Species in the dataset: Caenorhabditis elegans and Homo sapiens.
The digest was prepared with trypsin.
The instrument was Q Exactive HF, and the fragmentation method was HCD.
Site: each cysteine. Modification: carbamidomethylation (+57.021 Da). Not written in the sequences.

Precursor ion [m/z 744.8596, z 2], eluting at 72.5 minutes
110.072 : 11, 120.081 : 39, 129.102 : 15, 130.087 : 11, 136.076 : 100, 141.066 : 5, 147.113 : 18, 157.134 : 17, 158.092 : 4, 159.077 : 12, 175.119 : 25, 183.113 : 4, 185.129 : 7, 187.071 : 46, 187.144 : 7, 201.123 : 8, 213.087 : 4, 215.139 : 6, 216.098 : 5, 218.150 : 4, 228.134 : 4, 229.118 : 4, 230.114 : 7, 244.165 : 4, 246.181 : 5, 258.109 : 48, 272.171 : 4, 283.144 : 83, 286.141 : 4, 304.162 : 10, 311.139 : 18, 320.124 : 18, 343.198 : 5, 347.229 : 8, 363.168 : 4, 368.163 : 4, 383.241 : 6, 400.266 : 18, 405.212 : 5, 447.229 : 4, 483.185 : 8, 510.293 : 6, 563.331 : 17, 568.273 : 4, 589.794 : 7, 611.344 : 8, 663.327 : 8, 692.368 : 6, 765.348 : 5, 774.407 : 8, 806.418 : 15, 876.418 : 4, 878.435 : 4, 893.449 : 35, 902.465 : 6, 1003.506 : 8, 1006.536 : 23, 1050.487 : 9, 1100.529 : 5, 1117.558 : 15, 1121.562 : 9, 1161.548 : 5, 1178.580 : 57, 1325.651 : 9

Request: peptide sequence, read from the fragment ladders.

The neutral mass of the precursor (m/z 744.8596, 2+) is 1487.705 Da.

y ions in order from the C-terminus, measured from water plus a proton (19.018):
y1 147.113: +128.095 = K
y3 400.266: +253.153 = possibly P + R (order not shown)
y4 563.331: +163.065 = Y
y5 692.368: +129.037 = E
y6 806.418: +114.050 = N
y7 893.449: +87.031 = S
y8 1006.536: +113.087 = L/I
y9 1121.562: +115.026 = D
y10 1178.580: +57.018 = G
y11 1325.651: +147.071 = F
MH+ - last y ion: 163.06 = Y

b ions, from the N-terminus, starting at a proton (1.007):
b2 311.139: +310.132 = possibly F + Y (order not shown)
b3 368.163: +57.024 = G
b4 483.185: +115.022 = D

From these steps alone: YFGDLSNEY{253.153}K. Leu and Ile weigh the same, so both are written L.

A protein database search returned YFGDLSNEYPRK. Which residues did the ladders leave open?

Gap 253.153 -> PR (253.154)
The peptide's calculated mass is 1487.704 Da.

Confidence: very strong
Peak annotations:
| m/z | ion |
|---|---|
| 120.081 | immonium F |
| 129.102 | y1-H2O |
| 130.087 | y1-NH3 |
| 136.076 | immonium Y |
| 147.113 | y1 |
| 183.113 | LS-H2O internal |
| 201.123 | LS internal |
| 229.118 | DL internal |
| 283.144 | a2 |
| 286.141 | GDL internal |
| 311.139 | b2 |
| 320.124 | FGD internal |
| 368.163 | b3 |
| 383.241 | y3-NH3 |
| 400.266 | y3 |
| 447.229 | y7^2+ |
| 483.185 | b4 |
| 563.331 | y4 |
| 589.794 | y10^2+ |
| 663.327 | y11^2+ |
| 692.368 | y5 |
| 806.418 | y6 |
| 876.418 | y7-NH3 |
| 893.449 | y7 |
| 1006.536 | y8 |
| 1121.562 | y9 |
| 1161.548 | y10-NH3 |
| 1178.580 | y10 |
| 1325.651 | y11 |
Another precursor seems to contribute: GEAINTQYTYTVK [z=2] - b2 187.071, y2 246.181, b3 258.109, y3 347.229, y4 510.293, y5 611.344, y6 774.407, y7 902.465, y8 1003.506, y9 1117.558